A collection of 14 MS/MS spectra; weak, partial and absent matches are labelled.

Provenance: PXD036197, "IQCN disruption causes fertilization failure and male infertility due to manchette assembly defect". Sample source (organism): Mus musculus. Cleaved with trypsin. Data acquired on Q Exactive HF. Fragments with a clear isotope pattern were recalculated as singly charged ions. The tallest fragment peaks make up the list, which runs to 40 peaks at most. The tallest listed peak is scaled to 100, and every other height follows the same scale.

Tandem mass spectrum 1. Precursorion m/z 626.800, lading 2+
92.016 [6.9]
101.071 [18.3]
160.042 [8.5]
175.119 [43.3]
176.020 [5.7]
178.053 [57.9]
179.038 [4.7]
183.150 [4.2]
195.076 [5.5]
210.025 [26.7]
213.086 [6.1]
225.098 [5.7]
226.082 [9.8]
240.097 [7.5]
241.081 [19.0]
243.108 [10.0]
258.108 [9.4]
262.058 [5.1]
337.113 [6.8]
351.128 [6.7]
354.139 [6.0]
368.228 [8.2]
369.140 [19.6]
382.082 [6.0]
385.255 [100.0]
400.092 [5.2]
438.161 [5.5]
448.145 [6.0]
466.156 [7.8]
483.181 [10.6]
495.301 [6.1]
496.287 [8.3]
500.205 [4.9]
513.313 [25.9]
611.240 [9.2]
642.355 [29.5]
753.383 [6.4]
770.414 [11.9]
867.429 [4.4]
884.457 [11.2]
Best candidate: QEGGQSESFKR
Confidence in the match: 0.90
Matched peaks:
ion	m/z
a_1	101.071
y_1	175.119
b_2-H2O	240.097
b_2-NH3	241.081
int(GGQ)	243.108
b_2	258.108
b_4-H2O	354.139
b_5-NH3	483.181
b_5	500.205
y_6	753.383

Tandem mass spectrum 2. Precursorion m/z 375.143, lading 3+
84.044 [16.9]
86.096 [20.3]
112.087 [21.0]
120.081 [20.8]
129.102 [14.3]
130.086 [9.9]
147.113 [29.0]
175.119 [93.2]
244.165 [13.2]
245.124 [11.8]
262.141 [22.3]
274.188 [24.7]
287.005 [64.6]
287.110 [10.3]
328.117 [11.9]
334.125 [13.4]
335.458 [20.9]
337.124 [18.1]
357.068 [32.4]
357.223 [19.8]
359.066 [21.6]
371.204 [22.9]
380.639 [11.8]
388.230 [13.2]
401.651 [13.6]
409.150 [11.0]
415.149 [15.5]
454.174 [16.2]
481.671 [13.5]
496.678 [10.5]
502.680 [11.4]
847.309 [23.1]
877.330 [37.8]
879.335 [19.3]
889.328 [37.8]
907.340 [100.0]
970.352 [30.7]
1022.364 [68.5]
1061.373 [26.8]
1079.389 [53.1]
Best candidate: TDSPDM(ox)PEDT
Confidence in the match: 0.70
Matched peaks:
ion	m/z
immonium E-H2O	84.044
b_8	889.328
y_8	907.340
y_9	1022.364

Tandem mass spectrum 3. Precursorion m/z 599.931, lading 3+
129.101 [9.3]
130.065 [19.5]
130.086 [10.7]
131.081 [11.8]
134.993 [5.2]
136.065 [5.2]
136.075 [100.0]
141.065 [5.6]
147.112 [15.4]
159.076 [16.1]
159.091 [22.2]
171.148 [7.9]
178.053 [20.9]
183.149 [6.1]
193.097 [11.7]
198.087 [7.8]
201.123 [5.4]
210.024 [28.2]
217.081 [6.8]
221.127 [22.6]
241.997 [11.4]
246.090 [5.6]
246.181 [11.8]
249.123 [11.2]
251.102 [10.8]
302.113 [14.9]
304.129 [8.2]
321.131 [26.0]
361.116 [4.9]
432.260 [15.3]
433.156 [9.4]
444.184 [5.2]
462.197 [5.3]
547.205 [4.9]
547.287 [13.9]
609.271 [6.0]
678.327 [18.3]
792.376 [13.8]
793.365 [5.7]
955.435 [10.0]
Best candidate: ASGYTFTDYNMDWVK
Confidence in the match: 0.99
Matched peaks:
ion	m/z
y_1-H2O	129.101
y_1-NH3	130.086
a_2	131.081
immonium Y	136.075
b_2-H2O	141.065
y_1	147.112
b_2	159.076
immonium W	159.091
b_3-H2O	198.087
int(TD)	217.081
int(TF-CO)	221.127
int(NM)	246.090
y_2	246.181
int(TF)	249.123
int(DW)	302.113
int(NMD)	361.116
y_3	432.260
int(MDW)	433.156
b_5-H2O	462.197
y_4	547.287
b_6-H2O	609.271
y_5	678.327
y_6	792.376
y_7	955.435

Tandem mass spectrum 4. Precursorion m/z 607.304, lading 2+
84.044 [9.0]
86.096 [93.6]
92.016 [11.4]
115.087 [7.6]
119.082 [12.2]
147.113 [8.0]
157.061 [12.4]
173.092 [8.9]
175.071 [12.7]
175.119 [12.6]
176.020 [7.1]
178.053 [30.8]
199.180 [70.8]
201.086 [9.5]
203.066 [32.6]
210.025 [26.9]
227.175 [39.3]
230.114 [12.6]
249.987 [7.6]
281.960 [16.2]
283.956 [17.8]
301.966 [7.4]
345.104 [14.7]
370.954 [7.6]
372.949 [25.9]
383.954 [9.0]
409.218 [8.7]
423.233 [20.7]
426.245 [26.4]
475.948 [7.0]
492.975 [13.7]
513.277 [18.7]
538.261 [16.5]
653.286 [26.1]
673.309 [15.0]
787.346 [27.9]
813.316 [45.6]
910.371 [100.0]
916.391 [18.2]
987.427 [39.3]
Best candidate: TQSQTFLSSSK
Confidence in the match: 0.40
Matched peaks:
ion	m/z
immonium Q-NH3	84.044
immonium L/I	86.096
y_1	147.113
b_2	230.114

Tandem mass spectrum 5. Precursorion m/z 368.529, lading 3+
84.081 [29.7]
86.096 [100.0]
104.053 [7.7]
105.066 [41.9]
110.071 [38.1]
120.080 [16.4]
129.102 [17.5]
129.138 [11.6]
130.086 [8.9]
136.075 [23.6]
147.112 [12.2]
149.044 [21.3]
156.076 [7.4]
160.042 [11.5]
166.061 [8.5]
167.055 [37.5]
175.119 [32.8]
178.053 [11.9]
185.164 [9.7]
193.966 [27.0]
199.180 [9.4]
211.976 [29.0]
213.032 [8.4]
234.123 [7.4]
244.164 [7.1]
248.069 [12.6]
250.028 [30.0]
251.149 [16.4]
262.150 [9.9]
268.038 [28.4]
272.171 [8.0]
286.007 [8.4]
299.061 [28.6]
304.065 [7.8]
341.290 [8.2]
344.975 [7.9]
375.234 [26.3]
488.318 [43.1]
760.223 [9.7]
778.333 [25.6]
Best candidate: VILHEDYSK
Confidence in the match: 0.70
Matched peaks:
ion	m/z
immonium K-NH3	84.081
immonium L/I	86.096
immonium H	110.071
y_1-H2O	129.102
y_1-NH3	130.086
immonium Y	136.075
y_1	147.112
a_2	185.164
y_6	778.333

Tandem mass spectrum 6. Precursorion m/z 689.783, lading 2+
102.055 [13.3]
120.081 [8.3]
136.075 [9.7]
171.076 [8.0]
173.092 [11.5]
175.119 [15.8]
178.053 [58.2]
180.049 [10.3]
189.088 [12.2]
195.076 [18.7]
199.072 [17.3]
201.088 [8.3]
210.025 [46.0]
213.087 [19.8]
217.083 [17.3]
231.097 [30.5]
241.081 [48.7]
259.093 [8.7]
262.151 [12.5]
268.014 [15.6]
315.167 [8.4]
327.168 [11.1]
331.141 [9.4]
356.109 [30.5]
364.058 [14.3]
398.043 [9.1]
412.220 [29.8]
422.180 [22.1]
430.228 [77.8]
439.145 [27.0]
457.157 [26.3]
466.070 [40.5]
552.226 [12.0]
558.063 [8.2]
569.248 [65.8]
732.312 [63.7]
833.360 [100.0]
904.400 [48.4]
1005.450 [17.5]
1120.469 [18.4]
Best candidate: EEDTATYFC(cam)SR
Confidence in the match: 0.99
Matched peaks:
ion	m/z
a_1	102.055
immonium F	120.081
immonium Y	136.075
int(TA)	173.092
y_1	175.119
int(DT-CO)	189.088
int(DT-H2O)	199.072
int(DT)	217.083
a_2	231.097
b_2-H2O	241.081
b_2	259.093
y_2	262.151
b_3-H2O	356.109
y_3	422.180
b_4-H2O	457.157
y_4-NH3	552.226
y_4	569.248
y_5	732.312
y_6	833.360
y_7	904.400
y_8	1005.450
y_9	1120.469

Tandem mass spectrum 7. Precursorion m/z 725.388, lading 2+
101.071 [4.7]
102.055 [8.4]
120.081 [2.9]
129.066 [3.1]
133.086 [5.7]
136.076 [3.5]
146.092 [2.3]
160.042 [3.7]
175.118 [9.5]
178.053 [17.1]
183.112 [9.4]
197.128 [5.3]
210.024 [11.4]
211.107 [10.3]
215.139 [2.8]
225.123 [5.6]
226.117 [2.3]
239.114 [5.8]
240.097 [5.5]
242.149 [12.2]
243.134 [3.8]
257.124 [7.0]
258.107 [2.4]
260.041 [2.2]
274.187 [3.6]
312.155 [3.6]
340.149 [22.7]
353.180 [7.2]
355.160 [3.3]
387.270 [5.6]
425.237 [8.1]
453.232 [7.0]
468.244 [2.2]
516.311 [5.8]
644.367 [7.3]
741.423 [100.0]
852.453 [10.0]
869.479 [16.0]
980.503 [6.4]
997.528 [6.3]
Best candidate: EGAPKPEPEQVIR
Confidence in the match: 0.98
Matched peaks:
ion	m/z
immonium Q	101.071
a_1	102.055
int(GA)	129.066
y_1	175.118
int(GAP)	226.117
b_3-H2O	240.097
b_3	258.107
b_4	355.160
y_3	387.270
y_5	644.367
y_6	741.423
y_7-H2O	852.453

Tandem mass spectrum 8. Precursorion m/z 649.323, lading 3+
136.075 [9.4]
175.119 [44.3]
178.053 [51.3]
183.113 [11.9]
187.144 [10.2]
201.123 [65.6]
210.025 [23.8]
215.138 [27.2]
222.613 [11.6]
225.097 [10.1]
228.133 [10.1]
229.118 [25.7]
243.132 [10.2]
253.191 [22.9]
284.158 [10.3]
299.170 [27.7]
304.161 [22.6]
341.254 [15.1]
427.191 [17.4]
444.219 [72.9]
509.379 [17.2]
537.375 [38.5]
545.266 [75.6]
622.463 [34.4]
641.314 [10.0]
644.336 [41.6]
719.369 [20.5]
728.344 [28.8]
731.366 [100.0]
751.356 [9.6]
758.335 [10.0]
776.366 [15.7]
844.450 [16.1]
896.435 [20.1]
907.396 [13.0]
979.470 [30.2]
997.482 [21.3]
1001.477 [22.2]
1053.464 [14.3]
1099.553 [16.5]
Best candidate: (ac)-DIVM(ox)TQSPATLSVTPGDR
Confidence in the match: 0.90
Matched peaks:
ion	m/z
y_1	175.119
y_4++	222.613
a_2	243.132
y_4-NH3	427.191
y_4	444.219
y_5	545.266
y_6	644.336
y_7	731.366
y_8	844.450

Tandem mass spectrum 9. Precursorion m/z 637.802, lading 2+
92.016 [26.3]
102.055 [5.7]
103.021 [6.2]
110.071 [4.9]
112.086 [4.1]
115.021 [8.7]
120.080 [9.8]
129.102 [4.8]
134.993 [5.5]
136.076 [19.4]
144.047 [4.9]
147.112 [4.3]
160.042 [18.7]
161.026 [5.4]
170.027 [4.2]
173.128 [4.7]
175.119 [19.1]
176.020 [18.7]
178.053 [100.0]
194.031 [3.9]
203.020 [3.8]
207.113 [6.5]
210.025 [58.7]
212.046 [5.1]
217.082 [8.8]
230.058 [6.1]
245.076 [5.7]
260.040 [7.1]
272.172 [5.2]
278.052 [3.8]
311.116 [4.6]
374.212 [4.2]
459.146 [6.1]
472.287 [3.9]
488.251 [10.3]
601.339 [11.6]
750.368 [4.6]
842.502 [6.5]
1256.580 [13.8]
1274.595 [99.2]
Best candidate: DESDNLLNQAR
Confidence in the match: 0.90
Matched peaks:
ion	m/z
immonium E	102.055
immonium R-NH3	112.086
y_1	175.119
a_2	217.082
b_2	245.076
y_3	374.212
y_4	488.251
y_5	601.339
precursor	1274.595

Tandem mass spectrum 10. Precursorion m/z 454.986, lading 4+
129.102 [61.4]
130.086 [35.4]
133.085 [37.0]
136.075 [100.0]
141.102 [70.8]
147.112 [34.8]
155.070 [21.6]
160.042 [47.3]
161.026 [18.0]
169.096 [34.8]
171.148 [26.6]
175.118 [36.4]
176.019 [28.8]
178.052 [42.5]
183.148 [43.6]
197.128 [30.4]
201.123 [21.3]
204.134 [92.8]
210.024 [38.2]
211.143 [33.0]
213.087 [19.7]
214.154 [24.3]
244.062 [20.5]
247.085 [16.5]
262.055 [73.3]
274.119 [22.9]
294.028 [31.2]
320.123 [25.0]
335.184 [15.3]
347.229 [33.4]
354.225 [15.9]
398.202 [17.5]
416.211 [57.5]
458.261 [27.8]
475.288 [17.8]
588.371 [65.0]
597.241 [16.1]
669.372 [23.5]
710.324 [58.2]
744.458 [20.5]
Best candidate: IPAPEHEIHYTLPDGK
Confidence in the match: 0.90
Matched peaks:
ion	m/z
y_1-H2O	129.102
y_1-NH3	130.086
immonium Y	136.075
y_1	147.112
a_2	183.148
y_2	204.134
b_2	211.143
y_4-H2O	398.202
y_4	416.211

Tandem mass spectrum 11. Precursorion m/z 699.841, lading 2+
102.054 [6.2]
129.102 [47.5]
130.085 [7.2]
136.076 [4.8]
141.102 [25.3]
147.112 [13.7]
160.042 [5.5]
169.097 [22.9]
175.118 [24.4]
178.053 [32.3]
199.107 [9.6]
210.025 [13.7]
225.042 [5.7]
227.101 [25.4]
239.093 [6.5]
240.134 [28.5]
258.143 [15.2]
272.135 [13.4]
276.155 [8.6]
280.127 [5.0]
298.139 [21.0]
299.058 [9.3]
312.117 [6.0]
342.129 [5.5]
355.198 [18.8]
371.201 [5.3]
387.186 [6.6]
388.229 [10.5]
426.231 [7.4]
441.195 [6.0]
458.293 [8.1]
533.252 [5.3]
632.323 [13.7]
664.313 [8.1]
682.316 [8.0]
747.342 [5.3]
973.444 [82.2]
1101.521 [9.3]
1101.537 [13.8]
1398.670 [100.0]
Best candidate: APEKPEDVQEEK
Confidence in the match: 0.99
Matched peaks:
ion	m/z
immonium E	102.054
y_1-H2O	129.102
y_1-NH3	130.085
a_2	141.102
y_1	147.112
b_2	169.097
y_2-H2O	258.143
y_2	276.155
b_3-H2O	280.127
b_3	298.139
int(PED)	342.129
int(PEK)	355.198
y_3-H2O	387.186
b_4	426.231
int(PEDV)	441.195
y_4	533.252
y_5	632.323
y_11++	664.313
y_6	747.342
y_8	973.444
y_9	1101.537
precursor	1398.670

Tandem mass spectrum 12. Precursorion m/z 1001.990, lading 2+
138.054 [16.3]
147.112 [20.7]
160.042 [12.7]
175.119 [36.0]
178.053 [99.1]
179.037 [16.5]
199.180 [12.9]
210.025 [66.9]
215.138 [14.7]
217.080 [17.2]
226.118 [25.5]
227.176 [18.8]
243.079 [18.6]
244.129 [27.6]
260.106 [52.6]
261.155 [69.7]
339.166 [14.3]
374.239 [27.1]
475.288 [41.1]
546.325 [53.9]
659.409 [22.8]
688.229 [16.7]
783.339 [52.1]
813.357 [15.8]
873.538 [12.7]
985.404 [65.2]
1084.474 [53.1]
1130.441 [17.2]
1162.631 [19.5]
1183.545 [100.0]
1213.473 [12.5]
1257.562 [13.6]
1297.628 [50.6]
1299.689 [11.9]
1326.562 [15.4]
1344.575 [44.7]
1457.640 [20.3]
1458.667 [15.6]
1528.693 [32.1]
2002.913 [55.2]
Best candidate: VC(cam)IDSEHSSDTLLATLNK
Confidence in the match: 0.99
Matched peaks:
ion	m/z
y_1	147.112
y_2-NH3	244.129
b_2	260.106
y_2	261.155
y_3	374.239
y_4	475.288
y_5	546.325
y_6	659.409
y_8	873.538
b_10	1130.441
y_11	1162.631
b_11-H2O	1213.473
y_12	1299.689
b_12-H2O	1326.562
b_12	1344.575
b_14	1528.693

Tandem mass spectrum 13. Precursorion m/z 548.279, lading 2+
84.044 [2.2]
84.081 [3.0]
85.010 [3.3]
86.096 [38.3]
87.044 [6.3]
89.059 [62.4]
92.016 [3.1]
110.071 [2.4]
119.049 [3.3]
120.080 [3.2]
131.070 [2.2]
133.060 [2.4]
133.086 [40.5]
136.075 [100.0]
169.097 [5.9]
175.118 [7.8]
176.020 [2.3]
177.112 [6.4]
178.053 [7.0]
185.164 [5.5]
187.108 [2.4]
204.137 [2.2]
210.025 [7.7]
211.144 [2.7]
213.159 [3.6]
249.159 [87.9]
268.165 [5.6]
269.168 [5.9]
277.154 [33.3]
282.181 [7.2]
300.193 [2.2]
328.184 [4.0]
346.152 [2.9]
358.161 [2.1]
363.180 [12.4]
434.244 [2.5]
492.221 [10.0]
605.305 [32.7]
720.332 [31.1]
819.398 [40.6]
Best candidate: YLVDLEMGR
Confidence in the match: 0.99
Matched peaks:
ion	m/z
immonium E-H2O	84.044
immonium L/I	86.096
immonium Y	136.075
y_1	175.118
int(LV-CO)	185.164
int(LV)	213.159
a_2	249.159
b_2	277.154
int(LVD)	328.184
y_3-NH3	346.152
int(DLE)	358.161
y_3	363.180
y_4	492.221
y_5	605.305
y_6	720.332
y_7	819.398

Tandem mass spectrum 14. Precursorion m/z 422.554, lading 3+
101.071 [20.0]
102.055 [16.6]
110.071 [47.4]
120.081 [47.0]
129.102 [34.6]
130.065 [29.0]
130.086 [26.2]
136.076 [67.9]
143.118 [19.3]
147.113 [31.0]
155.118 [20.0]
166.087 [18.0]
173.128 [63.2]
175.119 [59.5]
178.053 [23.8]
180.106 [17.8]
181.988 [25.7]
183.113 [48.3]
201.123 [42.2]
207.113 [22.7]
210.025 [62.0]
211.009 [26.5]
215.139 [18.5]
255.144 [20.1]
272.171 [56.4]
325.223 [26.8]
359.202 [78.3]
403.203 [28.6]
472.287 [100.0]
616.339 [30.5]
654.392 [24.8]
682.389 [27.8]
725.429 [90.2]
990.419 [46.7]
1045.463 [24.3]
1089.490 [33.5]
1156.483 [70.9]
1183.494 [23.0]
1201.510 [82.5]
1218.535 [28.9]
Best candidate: YASQSISGIPSR
Confidence in the match: 0.85
Matched peaks:
ion	m/z
immonium Q	101.071
immonium Y	136.076
y_1	175.119
y_3++	180.106
a_2	207.113
y_3	359.202
y_4	472.287
y_6	616.339